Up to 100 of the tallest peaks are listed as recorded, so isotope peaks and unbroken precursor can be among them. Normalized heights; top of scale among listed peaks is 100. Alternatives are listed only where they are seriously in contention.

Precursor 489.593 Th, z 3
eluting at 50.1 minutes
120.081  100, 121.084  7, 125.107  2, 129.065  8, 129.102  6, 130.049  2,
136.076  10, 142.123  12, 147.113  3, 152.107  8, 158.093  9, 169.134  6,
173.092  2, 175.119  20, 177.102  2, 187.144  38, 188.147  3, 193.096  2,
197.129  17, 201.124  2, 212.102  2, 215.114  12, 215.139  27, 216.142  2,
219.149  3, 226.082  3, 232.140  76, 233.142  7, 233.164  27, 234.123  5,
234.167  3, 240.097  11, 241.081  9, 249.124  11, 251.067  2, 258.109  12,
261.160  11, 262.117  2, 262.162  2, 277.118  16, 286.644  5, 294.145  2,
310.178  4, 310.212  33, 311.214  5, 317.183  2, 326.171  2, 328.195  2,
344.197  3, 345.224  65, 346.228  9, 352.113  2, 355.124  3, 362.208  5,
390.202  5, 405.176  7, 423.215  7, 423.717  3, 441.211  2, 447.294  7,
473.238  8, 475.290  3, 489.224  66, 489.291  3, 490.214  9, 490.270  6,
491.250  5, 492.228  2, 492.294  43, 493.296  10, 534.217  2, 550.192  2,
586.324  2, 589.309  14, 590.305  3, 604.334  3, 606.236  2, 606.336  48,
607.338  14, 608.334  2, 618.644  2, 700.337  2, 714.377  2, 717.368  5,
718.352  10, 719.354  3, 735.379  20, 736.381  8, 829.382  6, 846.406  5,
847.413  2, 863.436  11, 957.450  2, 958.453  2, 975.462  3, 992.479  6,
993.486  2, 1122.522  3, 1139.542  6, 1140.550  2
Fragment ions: F immonium 120.081; y2 232.140; y3 345.224; y5 606.336; y4 492.294; a2 187.144; b3-H2O 310.212; b2 215.139; IF-CO internal 233.164; y6 735.379; y1 175.119; b2-H2O 197.129; FE internal 277.118; y5-NH3 589.309; y5+i 607.338; y2-NH3 215.114; EQ internal 258.109; EQ-H2O internal 240.097; IF internal 261.160; y7 863.436; FE-CO internal 249.124; y4+i 493.296; y6-NH3 718.352; y1-NH3 158.093; y3+i 346.228; y6+i 736.381; F immonium+i 121.084; y2+i 233.142; a4 447.294; FEQ internal 405.176; y7-H2O^2 423.215; y9 1139.542; y8 992.479; y7-NH3 846.406; y6-H2O 717.368; NF-CO internal 234.123; TIFE internal 491.250; IFE internal 390.202; TIF internal 362.208; b3-H2O+i 311.214; b4 475.290; y6-NH3+i 719.354; IF-CO internal+i 234.167; y9-NH3 1122.522; TIF-H2O internal 344.197; y7-H2O^2+i 423.717; b5 604.334; a2+i 188.147; y8+i 993.486; b5-H2O 586.324; b6-H2O 714.377; FEQE internal 534.217; y7-NH3+i 847.413; y9+i 1140.550; NF internal 262.117; y3-NH3 328.195; b2+i 216.142; IF internal+i 262.162
Peptide: LTIFEQENFLGR, 0.99
Calculated monoisotopic mass: 1465.7565 Da
Bond coverage: 10 of 11
Organism: Bos taurus
Stretches of unproven order: L1-T2

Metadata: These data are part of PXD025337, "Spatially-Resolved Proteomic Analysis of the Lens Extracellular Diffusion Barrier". The sample under study is from Bos taurus. The study characterises proteins that may form the extracellular diffusion barrier in the bovine lens. Three regions of the lens cortex, defined by dye penetration, were isolated by laser capture microdissection. Soluble and insoluble protein fractions from each region were compared by quantitative proteomics. Sample details: material: lens cortex (laser capture microdissected). The protease used was trypsin. Instrument and fragmentation method: Q Exactive Plus, HCD.